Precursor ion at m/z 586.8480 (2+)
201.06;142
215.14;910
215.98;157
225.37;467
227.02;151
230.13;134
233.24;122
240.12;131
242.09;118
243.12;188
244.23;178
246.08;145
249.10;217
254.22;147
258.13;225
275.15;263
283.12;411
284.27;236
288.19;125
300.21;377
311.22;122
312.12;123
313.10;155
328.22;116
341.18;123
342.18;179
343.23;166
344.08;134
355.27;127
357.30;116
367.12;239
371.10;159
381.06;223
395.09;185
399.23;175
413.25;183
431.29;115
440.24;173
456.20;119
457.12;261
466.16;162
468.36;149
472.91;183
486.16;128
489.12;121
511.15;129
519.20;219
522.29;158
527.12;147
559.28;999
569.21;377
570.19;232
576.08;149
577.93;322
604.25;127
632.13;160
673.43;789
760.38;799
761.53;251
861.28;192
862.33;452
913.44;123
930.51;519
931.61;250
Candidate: ELGLSPSTIKK
Reliability: firm
Calculated monoisotopic mass: 1171.6812 Da; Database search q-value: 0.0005; Source protein: HTH DNA-binding protein (zpcW, S5DQ32); Protein positions: 13-23; Neutral mass: 1171.681 Da
Assignments:
201.06;142 (?)
215.14;910 (a2)
215.98;157 (?)
225.37;467 (?)
227.02;151 (?)
230.13;134 (?)
233.24;122 (?)
240.12;131 (?)
242.09;118 (?)
243.12;188 (b2)
244.23;178 (?)
246.08;145 (?)
249.10;217 (?)
254.22;147 (?)
258.13;225 (y2-NH3)
275.15;263 (y2)
283.12;411 (?)
284.27;236 (?)
288.19;125 (?)
300.21;377 (b3)
311.22;122 (?)
312.12;123 (?)
313.10;155 (?)
328.22;116 (?)
341.18;123 (?)
342.18;179 (?)
343.23;166 (?)
344.08;134 (?)
355.27;127 (?)
357.30;116 (?)
367.12;239 (?)
371.10;159 (?)
381.06;223 (?)
395.09;185 (?)
399.23;175 (?)
413.25;183 (b4)
431.29;115 (?)
440.24;173 (?)
456.20;119 (?)
457.12;261 (?)
466.16;162 (?)
468.36;149 (?)
472.91;183 (?)
486.16;128 (?)
489.12;121 (?)
511.15;129 (?)
519.20;219 (?)
522.29;158 (y10²⁺)
527.12;147 (?)
559.28;999 (y5-NH3)
569.21;377 (?)
570.19;232 (?)
576.08;149 (?)
577.93;322 (prec-H2O²⁺)
604.25;127 (?)
632.13;160 (?)
673.43;789 (y6)
760.38;799 (y7)
761.53;251 (y7 iso1)
861.28;192 (?)
862.33;452 (?)
913.44;123 (?)
930.51;519 (y9)
931.61;250 (y9 iso1)

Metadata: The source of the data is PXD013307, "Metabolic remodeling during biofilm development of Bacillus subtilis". The sample under study is from Bacillus subtilis subsp. subtilis NCIB 3610 = ATCC 6051 = DSM 10. Recorded for this sample: strain: NCIB 3610; material: pellicle biofilm cells; time: 32 h. Proteins were digested with trypsin. How were the ions fragmented? By HCD. The fragment scans are low resolution (about ±0.5 m/z).